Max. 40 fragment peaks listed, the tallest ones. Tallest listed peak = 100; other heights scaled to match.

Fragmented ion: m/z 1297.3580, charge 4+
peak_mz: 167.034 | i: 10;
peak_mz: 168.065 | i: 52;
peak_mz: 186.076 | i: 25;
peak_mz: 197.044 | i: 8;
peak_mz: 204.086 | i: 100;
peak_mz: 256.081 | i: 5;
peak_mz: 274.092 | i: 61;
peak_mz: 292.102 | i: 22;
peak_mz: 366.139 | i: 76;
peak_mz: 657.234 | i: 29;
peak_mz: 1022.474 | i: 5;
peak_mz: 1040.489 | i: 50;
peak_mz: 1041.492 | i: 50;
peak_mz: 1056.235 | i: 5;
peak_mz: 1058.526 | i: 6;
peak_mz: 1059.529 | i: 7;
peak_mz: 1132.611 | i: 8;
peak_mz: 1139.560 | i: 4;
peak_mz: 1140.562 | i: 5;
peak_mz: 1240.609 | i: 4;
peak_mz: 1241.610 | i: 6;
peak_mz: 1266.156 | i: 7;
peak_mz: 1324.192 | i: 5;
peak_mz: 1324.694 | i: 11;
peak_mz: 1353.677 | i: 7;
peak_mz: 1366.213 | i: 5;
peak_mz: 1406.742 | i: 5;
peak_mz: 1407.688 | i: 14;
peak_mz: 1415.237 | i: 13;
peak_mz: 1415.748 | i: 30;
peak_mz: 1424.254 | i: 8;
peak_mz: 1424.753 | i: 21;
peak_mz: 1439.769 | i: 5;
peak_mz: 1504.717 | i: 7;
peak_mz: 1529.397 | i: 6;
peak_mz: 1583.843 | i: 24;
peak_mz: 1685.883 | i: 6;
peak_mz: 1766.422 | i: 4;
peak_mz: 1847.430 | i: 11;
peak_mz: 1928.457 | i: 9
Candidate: no confident match
Precursor neutral mass: 5185.403 Da

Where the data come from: Sample details: material: plasma. Cleavage enzyme: trypsin. Ions fragmented via HCD.